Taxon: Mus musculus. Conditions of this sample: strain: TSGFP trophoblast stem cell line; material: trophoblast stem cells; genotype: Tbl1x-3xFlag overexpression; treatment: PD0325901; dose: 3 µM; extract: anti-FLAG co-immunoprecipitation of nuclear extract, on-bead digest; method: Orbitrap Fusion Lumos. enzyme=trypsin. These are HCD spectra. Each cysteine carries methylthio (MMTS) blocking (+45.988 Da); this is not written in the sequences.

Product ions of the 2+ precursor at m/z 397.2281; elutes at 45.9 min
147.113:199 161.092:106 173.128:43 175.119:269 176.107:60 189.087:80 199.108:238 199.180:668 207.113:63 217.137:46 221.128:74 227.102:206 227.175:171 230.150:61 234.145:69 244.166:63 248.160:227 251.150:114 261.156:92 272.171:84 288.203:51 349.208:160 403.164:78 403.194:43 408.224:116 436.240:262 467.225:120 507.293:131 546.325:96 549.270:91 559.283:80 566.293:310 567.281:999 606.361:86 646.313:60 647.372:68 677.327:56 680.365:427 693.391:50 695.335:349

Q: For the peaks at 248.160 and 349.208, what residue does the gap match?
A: The step is 101.048; threonine (T) has residue mass 101.048 and matches it.

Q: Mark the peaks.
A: 147.11 -> y1, 161.09 -> ST-CO internal, 189.09 -> ST internal, 199.18 -> a2, 227.18 -> b2, 230.15 -> y2-H2O, 248.16 -> y2, 349.21 -> y3, 436.24 -> y4, 549.27 -> y5-H2O, 567.28 -> y5, 680.37 -> y6

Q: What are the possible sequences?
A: LLMSTTK (99%)

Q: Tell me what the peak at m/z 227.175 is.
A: At m/z 227.175 the ion is b2, which denotes the first 2 residues (LL), charge 1+.